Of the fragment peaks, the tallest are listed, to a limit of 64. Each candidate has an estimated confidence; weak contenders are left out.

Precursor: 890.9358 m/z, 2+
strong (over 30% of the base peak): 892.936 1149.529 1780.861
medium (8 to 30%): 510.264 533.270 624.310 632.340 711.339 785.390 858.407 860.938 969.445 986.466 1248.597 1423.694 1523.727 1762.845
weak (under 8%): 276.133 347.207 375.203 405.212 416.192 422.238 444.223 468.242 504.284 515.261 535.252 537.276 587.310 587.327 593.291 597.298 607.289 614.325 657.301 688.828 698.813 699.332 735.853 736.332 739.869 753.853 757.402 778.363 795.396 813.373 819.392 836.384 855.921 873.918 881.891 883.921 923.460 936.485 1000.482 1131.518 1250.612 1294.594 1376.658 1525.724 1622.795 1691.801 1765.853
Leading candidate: ASVFQVYQFSNPEHK
Est. probability: 99%
Modifications: none | Calculated monoisotopic mass: 1779.8580 Da | Error: -0.6 ppm | Cleavages seen: 10 of 14 | Observed mass: 1779.857 Da
Fragment annotation: 276.13 int FQ; 375.20 int VFQ; 405.21 b4; 510.26 y4; 515.26 b5-H2O; 533.27 b5; 614.33 b6-H2O; 624.31 y5; 632.34 b6; 688.83 y11++; 711.34 y6; 753.85 y12-NH3++; 795.40 b7; 858.41 y7; 923.46 b8; 969.45 y8-NH3; 986.47 y8; 1131.52 y9-H2O; 1149.53 y9; 1248.60 y10; 1376.66 y11; 1523.73 y12; 1622.80 y13; 1691.80 y14-H2O; 1780.86 precursor

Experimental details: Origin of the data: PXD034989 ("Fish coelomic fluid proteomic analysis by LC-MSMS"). The proteins underwent trypsin digestion. Instrument of acquisition: timsTOF Pro.